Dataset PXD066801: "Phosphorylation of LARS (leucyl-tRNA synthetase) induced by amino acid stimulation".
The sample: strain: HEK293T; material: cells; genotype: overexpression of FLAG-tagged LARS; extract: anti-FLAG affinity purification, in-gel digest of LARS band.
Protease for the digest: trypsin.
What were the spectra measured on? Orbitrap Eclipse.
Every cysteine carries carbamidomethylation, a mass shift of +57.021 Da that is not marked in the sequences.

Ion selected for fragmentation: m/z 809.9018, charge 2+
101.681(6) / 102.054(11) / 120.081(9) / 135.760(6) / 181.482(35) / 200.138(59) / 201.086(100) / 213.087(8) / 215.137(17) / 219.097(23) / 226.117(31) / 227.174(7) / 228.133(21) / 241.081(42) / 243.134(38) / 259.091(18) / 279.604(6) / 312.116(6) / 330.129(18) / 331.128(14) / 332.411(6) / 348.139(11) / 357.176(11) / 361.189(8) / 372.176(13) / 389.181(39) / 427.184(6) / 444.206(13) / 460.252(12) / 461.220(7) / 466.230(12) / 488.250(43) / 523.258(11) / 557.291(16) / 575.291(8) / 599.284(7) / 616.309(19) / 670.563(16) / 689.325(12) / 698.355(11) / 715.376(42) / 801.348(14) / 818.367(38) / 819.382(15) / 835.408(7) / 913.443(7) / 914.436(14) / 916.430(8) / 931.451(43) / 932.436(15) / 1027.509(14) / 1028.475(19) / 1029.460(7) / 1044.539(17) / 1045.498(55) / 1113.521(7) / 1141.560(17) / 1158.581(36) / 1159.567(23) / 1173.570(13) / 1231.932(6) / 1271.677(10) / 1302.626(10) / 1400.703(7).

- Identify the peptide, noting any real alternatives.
  NLPQYVSNELLEEA
Match probability: 95%

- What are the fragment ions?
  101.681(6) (?) / 102.054(11) (imm. E) / 120.081(9) (?) / 135.760(6) (?) / 181.482(35) (?) / 200.138(59) (a2) / 201.086(100) (y2-H2O) / 213.087(8) (?) / 215.137(17) (?) / 219.097(23) (y2) / 226.117(31) (?) / 227.174(7) (?) / 228.133(21) (b2) / 241.081(42) (?) / 243.134(38) (?) / 259.091(18) (?) / 279.604(6) (?) / 312.116(6) (?) / 330.129(18) (y3-H2O) / 331.128(14) (?) / 332.411(6) (?) / 348.139(11) (y3) / 357.176(11) (int. NEL) / 361.189(8) (?) / 372.176(13) (int. LEE) / 389.181(39) (int. PQY) / 427.184(6) (?) / 444.206(13) (int. SNEL) / 460.252(12) (?) / 461.220(7) (y4) / 466.230(12) (?) / 488.250(43) (int. PQYV) / 523.258(11) (?) / 557.291(16) (?) / 575.291(8) (?) / 599.284(7) (b5-NH3) / 616.309(19) (b5) / 670.563(16) (?) / 689.325(12) (int. PQYVSN) / 698.355(11) (b6-NH3) / 715.376(42) (b6) / 801.348(14) (?) / 818.367(38) (?) / 819.382(15) (?) / 835.408(7) (?) / 913.443(7) (?) / 914.436(14) (?) / 916.430(8) (?) / 931.451(43) (?) / 932.436(15) (?) / 1027.509(14) (?) / 1028.475(19) (b9-NH3) / 1029.460(7) (?) / 1044.539(17) (?) / 1045.498(55) (b9) / 1113.521(7) (?) / 1141.560(17) (b10-NH3) / 1158.581(36) (b10) / 1159.567(23) (?) / 1173.570(13) (?) / 1231.932(6) (?) / 1271.677(10) (?) / 1302.626(10) (?) / 1400.703(7) (b12).

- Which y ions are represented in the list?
  y2, y3 and y4.

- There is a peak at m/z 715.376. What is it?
  m/z 715.376 is b6: the first 6 residues (NLPQYV), charge 1+.

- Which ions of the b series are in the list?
  b2, b5, b6, b9, b10 and b12.